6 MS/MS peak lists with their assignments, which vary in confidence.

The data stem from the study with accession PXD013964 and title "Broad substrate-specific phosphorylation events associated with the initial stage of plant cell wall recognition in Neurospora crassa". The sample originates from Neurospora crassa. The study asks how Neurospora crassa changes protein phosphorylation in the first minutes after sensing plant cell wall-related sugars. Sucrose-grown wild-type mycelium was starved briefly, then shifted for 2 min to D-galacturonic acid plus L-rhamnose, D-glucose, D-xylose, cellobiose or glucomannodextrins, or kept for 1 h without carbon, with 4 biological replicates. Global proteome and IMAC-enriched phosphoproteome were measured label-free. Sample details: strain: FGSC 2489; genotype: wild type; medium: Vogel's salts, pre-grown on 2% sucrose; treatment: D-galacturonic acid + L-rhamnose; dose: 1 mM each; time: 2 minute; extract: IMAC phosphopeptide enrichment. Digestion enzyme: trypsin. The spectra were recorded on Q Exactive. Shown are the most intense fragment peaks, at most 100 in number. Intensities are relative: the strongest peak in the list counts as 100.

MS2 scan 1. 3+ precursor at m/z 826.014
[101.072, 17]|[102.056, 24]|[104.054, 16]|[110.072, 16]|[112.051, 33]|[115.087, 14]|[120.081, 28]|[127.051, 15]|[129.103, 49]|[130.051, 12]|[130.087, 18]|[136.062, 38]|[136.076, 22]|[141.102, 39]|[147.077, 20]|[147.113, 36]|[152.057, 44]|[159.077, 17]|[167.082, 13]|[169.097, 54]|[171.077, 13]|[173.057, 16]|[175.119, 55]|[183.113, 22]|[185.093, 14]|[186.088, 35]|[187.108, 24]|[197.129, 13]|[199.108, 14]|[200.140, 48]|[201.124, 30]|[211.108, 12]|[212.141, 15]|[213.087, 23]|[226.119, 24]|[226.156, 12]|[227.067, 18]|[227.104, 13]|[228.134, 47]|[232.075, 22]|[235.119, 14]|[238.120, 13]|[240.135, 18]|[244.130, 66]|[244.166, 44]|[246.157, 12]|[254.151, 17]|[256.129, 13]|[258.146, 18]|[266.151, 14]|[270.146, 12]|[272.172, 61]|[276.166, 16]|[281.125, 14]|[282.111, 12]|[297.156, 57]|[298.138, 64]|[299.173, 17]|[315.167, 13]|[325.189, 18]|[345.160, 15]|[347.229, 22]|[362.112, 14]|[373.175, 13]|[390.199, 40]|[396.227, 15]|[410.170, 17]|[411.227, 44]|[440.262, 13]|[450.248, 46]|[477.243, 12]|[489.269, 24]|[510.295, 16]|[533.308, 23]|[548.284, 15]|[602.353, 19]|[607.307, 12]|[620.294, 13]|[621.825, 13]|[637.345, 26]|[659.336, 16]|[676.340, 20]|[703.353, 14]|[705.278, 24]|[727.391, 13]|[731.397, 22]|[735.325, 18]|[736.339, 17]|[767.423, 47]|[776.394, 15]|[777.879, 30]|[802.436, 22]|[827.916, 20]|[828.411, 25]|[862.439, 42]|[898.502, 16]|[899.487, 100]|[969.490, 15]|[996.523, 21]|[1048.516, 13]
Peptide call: GDSS[Phospho]AGSRPDS[Phospho]ATEVPAELVNEK 20%; or GDSS[Phospho]AGS[Phospho]RPDSATEVPAELVNEK 10%; or GDS[Phospho]SAGSRPDS[Phospho]ATEVPAELVNEK 10%; or GDS[Phospho]S[Phospho]AGSRPDSATEVPAELVNEK 10%
The site of the modification is ambiguous.
Ions assigned, assuming the first: 147.113 y1+; 390.199 y3+; 489.269 y4+; 602.353 y5+; 731.397 y6+; 802.436 y7+; 899.487 y8+; 450.248 y8++; 173.057 b2+; 129.103 y1-H2O+; 130.087 y1-NH3+; 258.146 y2-H2O+; 373.175 y3-NH3+; 102.056 imm(E)

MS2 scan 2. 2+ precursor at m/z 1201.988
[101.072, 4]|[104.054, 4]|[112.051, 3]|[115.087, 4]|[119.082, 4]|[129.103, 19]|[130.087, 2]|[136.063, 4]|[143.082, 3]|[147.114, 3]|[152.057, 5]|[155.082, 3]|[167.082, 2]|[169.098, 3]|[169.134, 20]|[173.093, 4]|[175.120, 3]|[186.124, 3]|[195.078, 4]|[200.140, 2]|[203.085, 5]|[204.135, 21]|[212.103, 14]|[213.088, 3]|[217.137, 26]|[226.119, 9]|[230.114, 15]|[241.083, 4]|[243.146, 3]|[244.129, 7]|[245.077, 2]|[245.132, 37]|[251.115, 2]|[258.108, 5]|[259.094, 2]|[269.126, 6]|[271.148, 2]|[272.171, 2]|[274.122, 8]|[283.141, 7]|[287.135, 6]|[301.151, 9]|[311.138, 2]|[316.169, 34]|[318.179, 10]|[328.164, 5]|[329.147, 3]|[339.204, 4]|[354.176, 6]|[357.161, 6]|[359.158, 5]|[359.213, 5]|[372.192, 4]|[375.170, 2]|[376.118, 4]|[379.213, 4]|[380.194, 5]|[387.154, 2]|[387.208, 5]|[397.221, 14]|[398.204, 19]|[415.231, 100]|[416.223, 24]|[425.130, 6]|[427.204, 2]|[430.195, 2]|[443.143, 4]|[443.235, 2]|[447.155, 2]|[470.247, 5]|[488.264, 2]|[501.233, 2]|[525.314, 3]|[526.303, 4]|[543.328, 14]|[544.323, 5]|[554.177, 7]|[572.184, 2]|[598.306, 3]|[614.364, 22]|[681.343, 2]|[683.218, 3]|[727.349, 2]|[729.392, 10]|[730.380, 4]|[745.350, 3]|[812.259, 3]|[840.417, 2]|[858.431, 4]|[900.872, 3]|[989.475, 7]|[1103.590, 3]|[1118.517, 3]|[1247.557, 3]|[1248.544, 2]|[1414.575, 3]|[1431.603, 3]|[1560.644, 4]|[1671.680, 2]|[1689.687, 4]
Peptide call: LMAATQEES[Phospho]DEEMEDAKPNGK 98%
Ions assigned: 147.114 y1+; 204.135 y2+; 318.179 y3+; 415.231 y4+; 543.328 y5+; 614.364 y6+; 729.392 y7+; 858.431 y8+; 989.475 y9+; 1118.517 y10+; 1247.557 y11+; 245.132 b2+; 316.169 b3+; 387.208 b4+; 745.350 b7+; 129.103 y1-H2O+; 130.087 y1-NH3+; 186.124 y2-H2O+; 301.151 y3-NH3+; 397.221 y4-H2O+; 398.204 y4-NH3+; 526.303 y5-NH3+; 840.417 y8-H2O+; 1431.603 y13-H3PO4+; 1560.644 y14-H3PO4+; 1689.687 y15-H3PO4+; 470.247 b5-H2O+; 598.306 b6-H2O+; 727.349 b7-H2O+; 217.137 a2+; 359.213 a4+; 115.087 AA-CO internal; 143.082 AA internal; 155.082 AT-H2O internal; 173.093 AT internal; 200.140 AK internal; 203.085 MA internal; 212.103 PN internal; 226.119 AAT-H2O internal; 230.114 TQ internal; 241.083 EE-H2O internal; 244.129 AAT internal; 245.077 DE internal; 258.108 QE internal; 259.094 EE internal; 269.126 PNG internal; 274.122 MAA internal; 359.158 TQE internal; 372.192 AATQ internal; 375.170 MAAT internal; 376.118 MED internal; 387.154 QEE internal; 430.195 ATQE internal; 447.155 MEDA internal; 101.072 imm(Q); 104.054 imm(M)

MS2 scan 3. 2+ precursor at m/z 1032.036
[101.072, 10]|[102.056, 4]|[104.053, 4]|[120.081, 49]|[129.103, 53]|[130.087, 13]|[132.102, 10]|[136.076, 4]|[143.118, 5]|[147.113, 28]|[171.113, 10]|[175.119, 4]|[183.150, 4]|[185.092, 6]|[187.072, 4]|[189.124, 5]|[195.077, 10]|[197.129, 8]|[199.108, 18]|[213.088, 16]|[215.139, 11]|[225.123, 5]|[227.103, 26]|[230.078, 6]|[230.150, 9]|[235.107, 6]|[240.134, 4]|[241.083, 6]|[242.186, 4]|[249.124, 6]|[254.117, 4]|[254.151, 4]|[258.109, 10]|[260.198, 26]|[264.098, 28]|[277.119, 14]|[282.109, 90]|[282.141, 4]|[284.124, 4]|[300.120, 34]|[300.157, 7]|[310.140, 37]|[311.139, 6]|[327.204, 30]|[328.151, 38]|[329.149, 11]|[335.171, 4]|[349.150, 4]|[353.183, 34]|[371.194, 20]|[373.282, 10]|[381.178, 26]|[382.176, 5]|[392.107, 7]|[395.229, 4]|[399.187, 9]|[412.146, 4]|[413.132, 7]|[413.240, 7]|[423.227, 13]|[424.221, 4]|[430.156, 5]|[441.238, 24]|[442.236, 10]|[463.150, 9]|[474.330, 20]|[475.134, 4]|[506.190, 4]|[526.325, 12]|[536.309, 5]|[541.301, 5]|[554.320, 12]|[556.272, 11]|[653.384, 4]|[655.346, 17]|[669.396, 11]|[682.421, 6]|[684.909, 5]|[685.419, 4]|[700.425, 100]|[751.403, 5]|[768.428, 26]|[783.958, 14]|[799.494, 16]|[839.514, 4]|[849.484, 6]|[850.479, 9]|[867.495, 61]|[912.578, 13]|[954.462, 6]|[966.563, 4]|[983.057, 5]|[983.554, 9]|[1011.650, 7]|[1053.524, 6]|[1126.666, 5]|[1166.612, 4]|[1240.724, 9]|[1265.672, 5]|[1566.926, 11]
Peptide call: [Acetyl]-S[Phospho]TSVPTKNDVLVPETLLK 75%; or [Acetyl]-STS[Phospho]VPTKNDVLVPETLLK 15%; or [Acetyl]-ST[Phospho]SVPTKNDVLVPETLLK 5%
The site of the modification is ambiguous.
Ions assigned, assuming the first: 147.113 y1+; 260.198 y2+; 373.282 y3+; 474.330 y4+; 700.425 y6+; 799.494 y7+; 912.578 y8+; 1011.650 y9+; 1126.666 y10+; 1240.724 y11+; 684.909 y12++; 1566.926 y14+; 783.958 y14++; 129.103 y1-H2O+; 130.087 y1-NH3+; 242.186 y2-H2O+; 682.421 y6-H2O+; 213.088 b2-H3PO4+; 300.120 b3-H3PO4+; 399.187 b4-H3PO4+; 954.462 b9-H3PO4+; 1053.524 b10-H3PO4+; 1166.612 b11-H3PO4+; 1265.672 b12-H3PO4+; 983.057 prec-H3PO4++; 310.140 PET-H2O internal; 327.204 PTK internal; 328.151 PET internal; 329.149 NDV internal; 441.238 PETL internal; 554.320 PETLL internal; 556.272 PTKND internal; 655.346 PTKNDV internal; 102.056 imm(E); 983.554 prec-H3PO4++ 13C

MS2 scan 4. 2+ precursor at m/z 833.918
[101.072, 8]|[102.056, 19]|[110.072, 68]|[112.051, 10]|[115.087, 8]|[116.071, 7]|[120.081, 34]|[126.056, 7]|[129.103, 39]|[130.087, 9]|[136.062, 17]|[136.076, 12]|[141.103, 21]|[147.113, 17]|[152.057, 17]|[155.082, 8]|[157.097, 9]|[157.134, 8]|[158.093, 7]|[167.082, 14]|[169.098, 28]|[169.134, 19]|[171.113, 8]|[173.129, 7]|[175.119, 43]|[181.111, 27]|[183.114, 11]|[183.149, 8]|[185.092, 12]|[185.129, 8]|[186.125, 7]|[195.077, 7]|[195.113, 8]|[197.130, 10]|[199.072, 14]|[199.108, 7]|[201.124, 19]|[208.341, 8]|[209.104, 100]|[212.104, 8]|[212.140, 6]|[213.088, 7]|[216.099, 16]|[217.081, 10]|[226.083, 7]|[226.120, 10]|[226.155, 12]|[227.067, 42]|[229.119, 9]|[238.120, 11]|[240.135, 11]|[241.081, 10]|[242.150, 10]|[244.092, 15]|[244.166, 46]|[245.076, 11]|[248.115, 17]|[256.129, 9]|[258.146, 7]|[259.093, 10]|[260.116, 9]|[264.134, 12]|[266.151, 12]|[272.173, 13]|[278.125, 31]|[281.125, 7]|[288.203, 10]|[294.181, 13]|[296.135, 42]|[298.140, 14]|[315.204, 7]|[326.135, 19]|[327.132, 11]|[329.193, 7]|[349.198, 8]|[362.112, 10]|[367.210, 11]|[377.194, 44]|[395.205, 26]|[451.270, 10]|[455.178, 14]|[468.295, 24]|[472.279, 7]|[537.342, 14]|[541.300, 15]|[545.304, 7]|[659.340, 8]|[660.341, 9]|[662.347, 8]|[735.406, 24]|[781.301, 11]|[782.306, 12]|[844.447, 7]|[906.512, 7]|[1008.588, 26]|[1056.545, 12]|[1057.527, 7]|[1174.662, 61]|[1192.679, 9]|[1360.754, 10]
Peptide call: HASVPS[Phospho]PTTQLPPVR 90%
Ions assigned: 175.119 y1+; 468.295 y4+; 1008.588 y9+; 209.104 b2+; 296.135 b3+; 395.205 b4+; 158.093 y1-NH3+; 451.270 y4-NH3+; 1174.662 y11-H3PO4+; 1360.754 y13-H3PO4+; 278.125 b3-H2O+; 377.194 b4-H2O+; 181.111 a2+; 367.210 a4+; 240.135 ASV-H2O internal; 258.146 ASV internal; 294.181 PPV internal; 362.112 PS[Phospho]P internal; 541.300 PTTQL internal; 101.072 imm(Q); 110.072 imm(H)

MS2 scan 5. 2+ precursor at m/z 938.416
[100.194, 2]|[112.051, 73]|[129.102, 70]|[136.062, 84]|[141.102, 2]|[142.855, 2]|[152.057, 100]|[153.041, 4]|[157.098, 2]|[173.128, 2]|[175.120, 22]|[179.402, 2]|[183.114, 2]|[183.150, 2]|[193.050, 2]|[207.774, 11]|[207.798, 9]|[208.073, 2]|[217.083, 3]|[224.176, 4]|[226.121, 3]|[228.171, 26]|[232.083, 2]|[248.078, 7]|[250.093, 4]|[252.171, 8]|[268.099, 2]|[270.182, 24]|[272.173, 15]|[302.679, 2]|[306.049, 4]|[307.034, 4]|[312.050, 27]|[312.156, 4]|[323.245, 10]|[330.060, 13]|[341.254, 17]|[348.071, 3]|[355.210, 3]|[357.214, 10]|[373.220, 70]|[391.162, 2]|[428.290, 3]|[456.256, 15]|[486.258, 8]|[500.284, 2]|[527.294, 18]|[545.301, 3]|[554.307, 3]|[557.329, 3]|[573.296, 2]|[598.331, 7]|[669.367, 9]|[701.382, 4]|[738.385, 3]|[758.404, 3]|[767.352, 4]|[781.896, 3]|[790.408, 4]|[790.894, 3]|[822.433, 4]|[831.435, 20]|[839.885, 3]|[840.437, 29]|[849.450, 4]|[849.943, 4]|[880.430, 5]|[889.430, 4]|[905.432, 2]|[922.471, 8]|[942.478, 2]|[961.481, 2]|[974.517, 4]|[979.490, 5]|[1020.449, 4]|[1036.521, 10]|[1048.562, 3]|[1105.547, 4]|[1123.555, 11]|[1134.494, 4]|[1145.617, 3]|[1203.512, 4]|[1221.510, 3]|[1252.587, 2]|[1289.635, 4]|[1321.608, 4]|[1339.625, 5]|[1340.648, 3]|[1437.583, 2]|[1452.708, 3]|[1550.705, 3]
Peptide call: VKLSESGGPSS[Phospho]AAAT[Phospho]PTR 85%; or VKLSESGGPS[Phospho]SAAAT[Phospho]PTR 10%
The site of the modification is ambiguous.
Ions assigned, assuming the first: 175.120 y1+; 373.220 y3+; 767.352 y7+; 228.171 b2+; 341.254 b3+; 428.290 b4+; 557.329 b5+; 701.382 b7+; 758.404 b8+; 942.478 b10+; 355.210 y3-H2O+; 456.256 y4-H3PO4+; 527.294 y5-H3PO4+; 598.331 y6-H3PO4+; 669.367 y7-H3PO4+; 1020.449 y10-H3PO4+; 1134.494 y12-H3PO4+; 1221.510 y13-H3PO4+; 1437.583 y15-H3PO4+; 1550.705 y16-H3PO4+; 839.885 y17-H3PO4++; 323.245 b3-H2O+; 889.430 prec-H3PO4++

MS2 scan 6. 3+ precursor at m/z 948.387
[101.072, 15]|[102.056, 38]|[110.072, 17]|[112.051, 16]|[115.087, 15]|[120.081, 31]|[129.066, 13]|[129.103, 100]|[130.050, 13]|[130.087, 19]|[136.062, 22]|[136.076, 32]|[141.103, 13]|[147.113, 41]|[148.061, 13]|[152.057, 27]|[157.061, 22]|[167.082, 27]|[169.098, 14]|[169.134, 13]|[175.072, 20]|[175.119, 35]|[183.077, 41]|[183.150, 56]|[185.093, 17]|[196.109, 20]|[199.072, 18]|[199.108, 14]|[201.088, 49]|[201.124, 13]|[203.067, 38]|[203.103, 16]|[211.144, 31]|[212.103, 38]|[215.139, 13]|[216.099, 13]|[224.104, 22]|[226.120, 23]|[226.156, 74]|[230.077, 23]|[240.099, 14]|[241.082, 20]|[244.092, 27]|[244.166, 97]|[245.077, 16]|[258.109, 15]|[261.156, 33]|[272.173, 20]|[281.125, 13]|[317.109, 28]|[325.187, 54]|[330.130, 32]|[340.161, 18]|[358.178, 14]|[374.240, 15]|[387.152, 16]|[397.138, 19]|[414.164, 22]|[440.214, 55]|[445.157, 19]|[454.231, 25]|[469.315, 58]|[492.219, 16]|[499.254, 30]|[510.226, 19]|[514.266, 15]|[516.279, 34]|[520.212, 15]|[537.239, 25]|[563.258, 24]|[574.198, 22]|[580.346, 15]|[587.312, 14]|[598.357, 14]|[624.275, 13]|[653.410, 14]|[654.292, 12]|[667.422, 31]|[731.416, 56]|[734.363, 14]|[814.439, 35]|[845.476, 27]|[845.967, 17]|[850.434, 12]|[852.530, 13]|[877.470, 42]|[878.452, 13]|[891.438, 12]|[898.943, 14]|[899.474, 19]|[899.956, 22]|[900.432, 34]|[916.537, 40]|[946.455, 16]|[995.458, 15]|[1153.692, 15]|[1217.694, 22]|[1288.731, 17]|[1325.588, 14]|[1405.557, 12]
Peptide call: SDNPLNDPLNEIES[Phospho]DS[Phospho]ESEEPKPK 80%
Ions assigned: 147.113 y1+; 244.166 y2+; 469.315 y4+; 598.357 y5+; 814.439 y7+; 203.067 b2+; 317.109 b3+; 414.164 b4+; 129.103 y1-H2O+; 130.087 y1-NH3+; 226.156 y2-H2O+; 580.346 y5-H2O+; 397.138 b4-NH3+; 510.226 b5-NH3+; 175.072 a2+; 102.056 imm(E)